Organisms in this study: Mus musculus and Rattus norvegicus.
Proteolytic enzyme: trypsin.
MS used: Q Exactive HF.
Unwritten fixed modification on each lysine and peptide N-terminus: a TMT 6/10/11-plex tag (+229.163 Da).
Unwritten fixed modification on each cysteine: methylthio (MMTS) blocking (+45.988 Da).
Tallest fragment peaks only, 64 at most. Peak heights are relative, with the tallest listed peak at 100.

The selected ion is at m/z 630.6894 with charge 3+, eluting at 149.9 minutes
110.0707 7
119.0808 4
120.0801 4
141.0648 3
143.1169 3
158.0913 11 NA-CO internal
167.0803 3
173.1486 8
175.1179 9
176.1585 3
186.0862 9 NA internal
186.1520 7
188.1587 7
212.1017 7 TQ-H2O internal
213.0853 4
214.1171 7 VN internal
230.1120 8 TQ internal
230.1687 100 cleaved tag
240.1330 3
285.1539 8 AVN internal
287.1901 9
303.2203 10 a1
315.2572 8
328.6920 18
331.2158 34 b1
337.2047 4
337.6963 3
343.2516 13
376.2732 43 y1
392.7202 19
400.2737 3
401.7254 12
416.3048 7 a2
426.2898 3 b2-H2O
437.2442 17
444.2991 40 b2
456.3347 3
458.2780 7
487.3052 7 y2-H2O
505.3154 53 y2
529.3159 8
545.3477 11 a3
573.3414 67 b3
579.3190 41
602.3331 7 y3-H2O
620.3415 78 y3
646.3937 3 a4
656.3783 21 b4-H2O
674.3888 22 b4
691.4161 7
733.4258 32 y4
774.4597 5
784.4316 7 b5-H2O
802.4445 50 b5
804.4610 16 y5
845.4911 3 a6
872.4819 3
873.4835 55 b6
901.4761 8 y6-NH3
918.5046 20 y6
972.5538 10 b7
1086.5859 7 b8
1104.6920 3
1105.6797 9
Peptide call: TIETQAVNALDEK - 0.99
Molecular formula: C76[13C]8H142N18[15N]2O28; Monoisotopic mass: 1889.0512 Da; Error: -2.5 ppm; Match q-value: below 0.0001; Protein match: Leucine zipper transcription factor-like protein 1 (Lztfl1, Q562C6); Location: 170-182; Organism: Rattus norvegicus